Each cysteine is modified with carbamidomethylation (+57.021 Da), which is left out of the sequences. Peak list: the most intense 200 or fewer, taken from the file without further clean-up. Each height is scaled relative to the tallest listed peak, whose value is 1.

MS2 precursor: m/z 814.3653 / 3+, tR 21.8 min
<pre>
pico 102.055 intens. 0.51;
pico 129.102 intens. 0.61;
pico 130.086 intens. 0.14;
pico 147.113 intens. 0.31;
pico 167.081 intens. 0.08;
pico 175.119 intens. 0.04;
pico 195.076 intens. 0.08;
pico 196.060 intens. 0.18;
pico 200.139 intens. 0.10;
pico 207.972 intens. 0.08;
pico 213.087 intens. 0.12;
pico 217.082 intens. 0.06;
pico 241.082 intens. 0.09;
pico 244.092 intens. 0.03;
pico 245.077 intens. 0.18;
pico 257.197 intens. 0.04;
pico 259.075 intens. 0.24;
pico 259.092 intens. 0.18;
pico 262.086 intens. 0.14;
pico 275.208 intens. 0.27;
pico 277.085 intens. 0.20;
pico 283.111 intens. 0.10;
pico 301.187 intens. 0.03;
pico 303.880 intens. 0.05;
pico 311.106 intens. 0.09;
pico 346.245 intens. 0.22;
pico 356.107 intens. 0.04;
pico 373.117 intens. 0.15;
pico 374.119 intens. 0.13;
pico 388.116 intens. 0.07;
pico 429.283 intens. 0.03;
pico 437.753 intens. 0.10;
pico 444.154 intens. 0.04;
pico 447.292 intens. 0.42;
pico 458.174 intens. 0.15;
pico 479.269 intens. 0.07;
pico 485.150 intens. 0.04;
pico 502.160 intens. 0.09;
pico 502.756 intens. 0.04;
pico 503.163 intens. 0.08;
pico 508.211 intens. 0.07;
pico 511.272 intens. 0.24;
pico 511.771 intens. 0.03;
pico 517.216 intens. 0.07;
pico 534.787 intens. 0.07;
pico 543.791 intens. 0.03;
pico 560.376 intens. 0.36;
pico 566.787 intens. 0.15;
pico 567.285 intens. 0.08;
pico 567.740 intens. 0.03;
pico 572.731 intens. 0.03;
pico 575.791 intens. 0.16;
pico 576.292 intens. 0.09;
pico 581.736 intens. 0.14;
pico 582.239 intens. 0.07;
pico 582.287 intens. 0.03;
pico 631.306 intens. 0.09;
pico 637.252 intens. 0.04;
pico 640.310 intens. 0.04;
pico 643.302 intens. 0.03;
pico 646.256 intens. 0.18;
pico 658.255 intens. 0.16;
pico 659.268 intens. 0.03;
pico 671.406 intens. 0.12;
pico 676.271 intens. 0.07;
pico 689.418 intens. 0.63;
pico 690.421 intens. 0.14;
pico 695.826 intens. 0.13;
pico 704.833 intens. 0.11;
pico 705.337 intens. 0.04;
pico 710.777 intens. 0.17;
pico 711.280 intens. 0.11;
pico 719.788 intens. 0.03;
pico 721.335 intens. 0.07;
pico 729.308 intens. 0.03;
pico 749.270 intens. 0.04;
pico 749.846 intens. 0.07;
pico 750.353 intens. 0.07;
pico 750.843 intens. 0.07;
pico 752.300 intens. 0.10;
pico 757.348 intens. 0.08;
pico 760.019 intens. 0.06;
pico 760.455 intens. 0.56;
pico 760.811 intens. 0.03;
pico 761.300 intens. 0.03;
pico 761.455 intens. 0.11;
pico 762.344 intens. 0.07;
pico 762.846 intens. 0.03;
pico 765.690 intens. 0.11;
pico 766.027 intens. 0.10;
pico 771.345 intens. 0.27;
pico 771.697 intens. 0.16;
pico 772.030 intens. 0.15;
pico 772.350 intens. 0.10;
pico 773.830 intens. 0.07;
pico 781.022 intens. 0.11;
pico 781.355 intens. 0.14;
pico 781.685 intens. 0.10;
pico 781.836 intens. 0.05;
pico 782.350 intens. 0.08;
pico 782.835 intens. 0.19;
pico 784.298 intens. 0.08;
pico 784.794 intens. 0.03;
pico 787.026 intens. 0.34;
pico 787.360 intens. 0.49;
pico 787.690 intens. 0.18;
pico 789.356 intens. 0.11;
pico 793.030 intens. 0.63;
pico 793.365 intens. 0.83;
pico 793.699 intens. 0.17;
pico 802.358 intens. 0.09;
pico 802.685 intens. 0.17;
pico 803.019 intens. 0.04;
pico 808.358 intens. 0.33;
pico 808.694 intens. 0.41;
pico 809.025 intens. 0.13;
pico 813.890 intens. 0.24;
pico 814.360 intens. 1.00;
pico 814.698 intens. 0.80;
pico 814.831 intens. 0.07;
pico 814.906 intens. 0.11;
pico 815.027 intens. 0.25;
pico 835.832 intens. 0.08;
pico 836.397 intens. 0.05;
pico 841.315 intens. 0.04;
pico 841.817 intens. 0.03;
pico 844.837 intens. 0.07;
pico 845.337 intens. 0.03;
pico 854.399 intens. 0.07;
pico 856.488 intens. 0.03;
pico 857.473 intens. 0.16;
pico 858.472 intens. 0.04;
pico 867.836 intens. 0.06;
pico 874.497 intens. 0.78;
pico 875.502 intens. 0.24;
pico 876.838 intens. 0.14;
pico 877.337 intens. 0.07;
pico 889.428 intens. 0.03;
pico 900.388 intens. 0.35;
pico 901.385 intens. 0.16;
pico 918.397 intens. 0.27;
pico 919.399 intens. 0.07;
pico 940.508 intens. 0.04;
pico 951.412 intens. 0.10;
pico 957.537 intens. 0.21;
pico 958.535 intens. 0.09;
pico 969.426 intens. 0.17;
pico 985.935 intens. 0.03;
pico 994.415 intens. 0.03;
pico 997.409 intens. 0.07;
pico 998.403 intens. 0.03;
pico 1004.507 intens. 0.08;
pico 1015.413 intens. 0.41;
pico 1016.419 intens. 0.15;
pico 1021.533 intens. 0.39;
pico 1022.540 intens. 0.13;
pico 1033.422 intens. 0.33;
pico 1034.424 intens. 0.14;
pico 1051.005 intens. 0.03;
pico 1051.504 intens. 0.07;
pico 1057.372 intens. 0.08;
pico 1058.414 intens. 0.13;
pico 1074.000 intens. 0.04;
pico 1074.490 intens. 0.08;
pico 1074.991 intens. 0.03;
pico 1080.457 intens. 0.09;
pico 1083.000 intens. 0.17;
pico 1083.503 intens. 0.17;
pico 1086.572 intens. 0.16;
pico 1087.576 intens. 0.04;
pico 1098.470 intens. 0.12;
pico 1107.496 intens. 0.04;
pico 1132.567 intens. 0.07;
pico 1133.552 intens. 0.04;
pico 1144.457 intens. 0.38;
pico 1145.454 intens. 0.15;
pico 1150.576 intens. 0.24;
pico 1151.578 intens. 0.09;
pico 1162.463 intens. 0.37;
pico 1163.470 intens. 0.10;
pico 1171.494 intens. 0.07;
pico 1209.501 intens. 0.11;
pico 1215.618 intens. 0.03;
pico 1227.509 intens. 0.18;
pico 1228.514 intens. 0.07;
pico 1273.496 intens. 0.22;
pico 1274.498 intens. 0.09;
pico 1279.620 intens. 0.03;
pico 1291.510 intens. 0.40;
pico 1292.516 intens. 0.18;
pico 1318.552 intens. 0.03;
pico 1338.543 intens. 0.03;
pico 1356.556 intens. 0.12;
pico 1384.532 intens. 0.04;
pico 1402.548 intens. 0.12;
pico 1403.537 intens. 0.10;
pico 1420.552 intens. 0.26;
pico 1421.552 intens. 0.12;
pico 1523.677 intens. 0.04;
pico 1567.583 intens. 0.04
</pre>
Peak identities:
147.113	y1
275.208	y2
346.245	y3
447.292	y4
560.376	y5
689.418	y6
760.455	y7
874.497	y8
437.753	y8(2+)
1021.533	y9
511.272	y9(2+)
1150.576	y10
575.791	y10(2+)
1279.620	y11
640.310	y11(2+)
704.833	y12(2+)
1523.677	y13
762.344	y13(2+)
1083.000	y18(2+)
277.085	b2
676.271	b5
789.356	b6
918.397	b7
1033.422	b8
517.216	b8(2+)
1162.463	b9
581.736	b9(2+)
1291.510	b10
646.256	b10(2+)
1420.552	b11
710.777	b11(2+)
1567.583	b12
784.298	b12(2+)
841.315	b13(2+)
876.838	b14(2+)
129.102	y1-H2O
130.086	y1-NH3
257.197	y2-H2O
429.283	y4-H2O
671.406	y6-H2O
856.488	y8-H2O
857.473	y8-NH3
957.537	y9-CH4SO
1004.507	y9-NH3
479.269	y9-CH4SO(2+)
502.756	y9-NH3(2+)
1086.572	y10-CH4SO
1132.567	y10-H2O
1133.552	y10-NH3
543.791	y10-CH4SO(2+)
566.787	y10-H2O(2+)
1215.618	y11-CH4SO
631.306	y11-H2O(2+)
695.826	y12-H2O(2+)
1051.005	y18-CH4SO(2+)
1074.000	y18-H2O(2+)
1074.490	y18-NH3(2+)
213.087	b2-CH4SO
259.075	b2-H2O
373.117	b3-H2O
502.160	b4-H2O
658.255	b5-H2O
771.345	b6-H2O
854.399	b7-CH4SO
900.388	b7-H2O
969.426	b8-CH4SO
1015.413	b8-H2O
508.211	b8-H2O(2+)
1098.470	b9-CH4SO
1144.457	b9-H2O
572.731	b9-H2O(2+)
1227.509	b10-CH4SO
1273.496	b10-H2O
637.252	b10-H2O(2+)
1356.556	b11-CH4SO
1402.548	b11-H2O
867.836	b14-H2O(2+)
102.055	a1
793.030	prec-CH4SO(3+)
808.358	prec-H2O(3+)
814.360	prec(3+)
200.139	int(AK)
217.082	int(ED-CO)
241.082	int(EE-H2O)
244.092	int(NE)
245.077	int(ED)
259.092	int(EE)
262.086	int(M[Oxidation]N)
301.187	int(TAK)
356.107	int(EDE-H2O)
374.119	int(EDE)
503.163	int(EDEE)
511.771	y9(2+)+i
567.285	y10-H2O(2+)+i
576.292	y10(2+)+i
582.239	b9(2+)+i
690.421	y6+i
705.337	y12(2+)+i
711.280	b11(2+)+i
761.455	y7+i
762.846	y13(2+)+i
772.350	b6-H2O+i
784.794	b12(2+)+i
793.365	prec-CH4SO(3+)+i
793.699	prec-CH4SO(3+)+2i
808.694	prec-H2O(3+)+i
809.025	prec-H2O(3+)+2i
814.698	prec(3+)+i
815.027	prec(3+)+2i
841.817	b13(2+)+i
858.472	y8-NH3+i
875.502	y8+i
877.337	b14(2+)+i
901.385	b7-H2O+i
919.399	b7+i
958.535	y9-CH4SO+i
1016.419	b8-H2O+i
1022.540	y9+i
1034.424	b8+i
1051.504	y18-CH4SO(2+)+i
1074.991	y18-NH3(2+)+i
1083.503	y18(2+)+i
1087.576	y10-CH4SO+i
1145.454	b9-H2O+i
1151.578	y10+i
1163.470	b9+i
1228.514	b10-CH4SO+i
1274.498	b10-H2O+i
1292.516	b10+i
1421.552	b11+i
Best candidate: EM[Oxidation]NERLEDEEEM[Oxidation]NAELTAKK
Confidence in the match: 0.99
Formula: C97H161N27O42S2
Mass error: +0.3 ppm
Intensity explained: 79%
Bonds covered: 16 of 19
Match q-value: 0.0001
Neutral mass: 2440.074 Da
Residues the ladder does not order: E1-M2, N3-R5

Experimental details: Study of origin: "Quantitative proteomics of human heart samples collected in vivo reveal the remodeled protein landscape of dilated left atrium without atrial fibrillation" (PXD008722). The sample originates from Homo sapiens. Experimental condition: material: right atrium biopsy; clinical group: mitral valve regurgitation; fraction: 5. Proteins were digested with trypsin. Recorded with HCD fragmentation (instrument: Q Exactive).